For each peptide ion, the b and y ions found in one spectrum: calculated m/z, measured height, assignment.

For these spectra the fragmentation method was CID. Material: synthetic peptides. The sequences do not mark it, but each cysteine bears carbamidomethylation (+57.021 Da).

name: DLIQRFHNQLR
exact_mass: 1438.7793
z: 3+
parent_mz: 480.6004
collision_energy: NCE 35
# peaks
175.1190 30 = y1+
229.1183 130 = b2+
288.2030 20 = y2+
334.1854 30 = y5++
342.2024 30 = b3+
407.7196 20 = y6++
416.2616 40 = y3+
455.7483 70 = b7++
485.7701 50 = y7++
512.7698 60 = b8++
530.3045 190 = y4+
549.7994 650 = y8++
576.7991 40 = b9++
606.3414 1000 = y9++
626.3621 20 = b5+
633.3411 30 = b10++
662.8835 10 = y10++
667.3634 80 = y5+
773.4304 30 = b6+
814.4318 20 = y6+
//

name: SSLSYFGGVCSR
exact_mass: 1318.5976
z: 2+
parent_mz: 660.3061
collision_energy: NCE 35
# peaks
262.1510 60 = y2+
288.1554 20 = b3+
375.1874 80 = b4+
422.1816 470 = y3+
473.2160 20 = y8++
516.7320 30 = y9++
521.2501 170 = y4+
538.2507 180 = b5+
573.2740 330 = y10++
578.2715 300 = y5+
616.7900 110 = y11++
635.2930 850 = y6+
685.3192 140 = b6+
742.3406 70 = b7+
782.3614 1000 = y7+
799.3621 40 = b8+
898.4305 160 = b9+
945.4247 390 = y8+
1032.4568 330 = y9+
1058.4612 80 = b10+
1145.4932 60 = b11+
//

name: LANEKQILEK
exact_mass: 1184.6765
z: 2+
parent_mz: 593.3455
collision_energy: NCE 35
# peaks
185.1284 30 = b2+
276.1554 130 = y2+
299.1714 50 = b3+
342.6874 10 = b6++
379.7422 30 = y6++
389.2395 190 = y3+
428.2140 100 = b4+
444.2635 20 = y7++
501.2849 1000 = y8++
502.3235 150 = y4+
520.2928 10 = b9++
536.8035 610 = y9++
556.3090 50 = b5+
630.3821 230 = y5+
684.3675 100 = b6+
758.4771 400 = y6+
797.4516 180 = b7+
887.5197 140 = y7+
910.5356 260 = b8+
1001.5626 210 = y8+
1039.5782 250 = b9+
1072.5997 20 = y9+
//

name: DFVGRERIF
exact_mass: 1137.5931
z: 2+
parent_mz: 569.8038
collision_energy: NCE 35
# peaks
166.0863 10 = y1+
263.1026 40 = b2+
430.7223 170 = b7++
435.2714 60 = y3+
438.7561 130 = y7++
487.2643 190 = b8++
512.2903 1000 = y8++
704.3362 60 = b6+
777.4366 10 = y6+
860.4373 20 = b7+
973.5214 20 = b8+
//

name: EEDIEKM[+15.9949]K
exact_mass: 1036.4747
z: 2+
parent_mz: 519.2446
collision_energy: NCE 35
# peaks
259.0925 50 = b2+
276.1465 20 = y4++
294.1482 90 = y2+
332.6885 90 = y5++
374.1194 30 = b3+
390.2020 150 = y6++
422.2432 260 = y3+
446.1919 100 = b7++
454.7233 250 = y7++
487.2035 1000 = b4+
551.2858 180 = y4+
616.2460 140 = b5+
664.3698 90 = y5+
744.3410 30 = b6+
779.3968 130 = y6+
891.3764 70 = b7+
908.4393 10 = y7+
//

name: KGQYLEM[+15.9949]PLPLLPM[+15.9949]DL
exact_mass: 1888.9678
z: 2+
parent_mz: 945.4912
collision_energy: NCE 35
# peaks
394.1642 20 = y3+
491.2170 590 = y4+
590.3297 10 = b5+
604.3011 120 = y5+
700.3864 10 = b12++
719.3723 40 = b6+
748.9127 10 = b13++
814.4379 340 = y7+
822.4304 30 = b14++
866.4077 80 = b7+
879.9439 50 = b15++
927.5220 30 = y8+
1024.5747 80 = y9+
1076.5444 370 = b9+
1171.6101 30 = y10+
1286.6813 160 = b11+
1300.6527 20 = y11+
1399.7654 1000 = b12+
//

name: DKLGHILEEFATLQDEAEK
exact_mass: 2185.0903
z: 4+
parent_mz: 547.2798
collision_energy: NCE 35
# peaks
244.1292 17 = b2+
276.1554 33 = y2+
332.6925 33 = b6++
347.1925 50 = y3+
360.1639 100 = y6++
389.2345 33 = b7++
416.7060 167 = y7++
418.5557 50 = b11+++
452.2382 217 = b12+++
467.2298 133 = y8++
476.2351 100 = y4+
489.9329 233 = b13+++
502.7484 17 = y9++
518.2771 83 = b9++
532.6191 233 = b14+++
551.2936 33 = b5+
570.9614 33 = b15+++
591.2620 583 = y5+
591.8113 267 = b10++
613.9756 33 = b16+++
627.3299 233 = b11++
637.6547 50 = b17+++
677.8537 917 = b12++
680.6689 133 = b18+++
691.0284 17 = y18+++
719.3206 1000 = y6+
734.3958 100 = b13++
798.4250 50 = b14++
832.4047 83 = y7+
920.4598 33 = b16++
933.4524 33 = y8+
955.9783 33 = b17++
//

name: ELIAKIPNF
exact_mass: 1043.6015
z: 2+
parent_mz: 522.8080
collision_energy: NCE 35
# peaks
166.0863 102 = y1+
243.1339 224 = b2+
280.1292 51 = y2+
356.2180 133 = b3+
377.1819 1000 = y3+
401.7447 388 = y7++
427.2551 51 = b4+
440.2686 51 = b8++
458.2867 20 = y8++
490.2660 326 = y4+
555.3501 41 = b5+
618.3610 571 = y5+
668.4341 194 = b6+
689.3981 837 = y6+
802.4822 398 = y7+
879.5298 31 = b8+
//